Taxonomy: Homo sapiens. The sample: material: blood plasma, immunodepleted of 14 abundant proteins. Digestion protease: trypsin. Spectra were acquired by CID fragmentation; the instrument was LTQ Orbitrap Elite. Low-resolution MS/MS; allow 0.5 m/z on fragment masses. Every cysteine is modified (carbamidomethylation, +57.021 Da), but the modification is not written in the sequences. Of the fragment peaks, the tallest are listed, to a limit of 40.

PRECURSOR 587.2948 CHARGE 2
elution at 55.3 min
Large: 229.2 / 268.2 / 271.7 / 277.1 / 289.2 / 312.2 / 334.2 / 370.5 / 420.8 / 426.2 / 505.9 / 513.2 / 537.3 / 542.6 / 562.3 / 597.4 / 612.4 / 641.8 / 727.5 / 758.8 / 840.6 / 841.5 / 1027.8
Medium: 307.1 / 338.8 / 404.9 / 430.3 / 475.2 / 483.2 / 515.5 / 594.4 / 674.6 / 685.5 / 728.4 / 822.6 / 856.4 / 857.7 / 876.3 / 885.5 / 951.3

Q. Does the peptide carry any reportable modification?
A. None.

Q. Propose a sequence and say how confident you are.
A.
  FWLDVSHNR | confident

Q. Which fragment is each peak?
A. y2 = 289.2; b2 = 334.2; y7++ = 420.8; y3 = 426.2; y4 = 513.2; b4 = 562.3; y5-H2O = 594.4; y5 = 612.4; y6 = 727.5; y6 13C = 728.4; y7 = 840.6; y7 13C = 841.5; b7 = 885.5

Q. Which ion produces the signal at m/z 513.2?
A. mz=513.2; ion=y4; description=the last 4 residues (SHNR), charge 1+

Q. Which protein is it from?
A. Insulin-like growth factor-binding protein complex acid labile subunit (IGFALS, P35858), residues 485 to 493.

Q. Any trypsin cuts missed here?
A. There are none.